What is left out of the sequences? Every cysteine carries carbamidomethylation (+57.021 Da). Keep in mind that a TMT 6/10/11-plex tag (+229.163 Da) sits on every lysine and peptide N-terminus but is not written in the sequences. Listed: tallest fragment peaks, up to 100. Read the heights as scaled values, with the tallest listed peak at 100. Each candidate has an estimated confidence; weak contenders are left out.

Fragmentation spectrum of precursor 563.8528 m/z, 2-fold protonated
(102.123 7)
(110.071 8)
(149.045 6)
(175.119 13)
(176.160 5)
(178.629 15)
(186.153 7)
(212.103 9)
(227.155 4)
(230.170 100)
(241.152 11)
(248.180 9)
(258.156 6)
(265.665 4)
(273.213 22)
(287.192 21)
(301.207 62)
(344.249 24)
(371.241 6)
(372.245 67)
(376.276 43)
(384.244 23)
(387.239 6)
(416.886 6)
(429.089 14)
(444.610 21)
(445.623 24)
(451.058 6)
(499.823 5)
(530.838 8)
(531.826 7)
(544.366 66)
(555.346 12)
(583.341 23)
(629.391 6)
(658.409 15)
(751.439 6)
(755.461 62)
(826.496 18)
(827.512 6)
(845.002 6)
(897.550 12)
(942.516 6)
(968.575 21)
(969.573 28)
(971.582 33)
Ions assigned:
y1	376.276
y3	544.366
y4	658.409
y5	755.461
y6	826.496
b1	301.207
b2	372.245
b4	583.341
a1	273.213
a2	344.249
a4	555.346
internal PN	212.103
cleaved tag	230.170
Peptide: AAPNPAK, high, 99%
Precursor mass error: -0.1 ppm
Bonds covered: 5 of 6
Source protein: Double-stranded RNA-binding protein Staufen homolog 1 (Stau1, Q66HP4)
Taxon: Rattus norvegicus
Measured neutral mass: 1125.691 Da

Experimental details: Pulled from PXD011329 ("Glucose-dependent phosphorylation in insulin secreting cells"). This one is from Rattus norvegicus. Sample details: strain: INS-1E; material: cell lysate; medium: Krebs-Ringer bicarbonate HEPES buffer; multiplexed conditions: high glucose 16.7 mM and low glucose 2.5 mM at 5, 30 and 60 min. Digestion enzyme: trypsin. The measurements were made on LTQ Orbitrap Elite.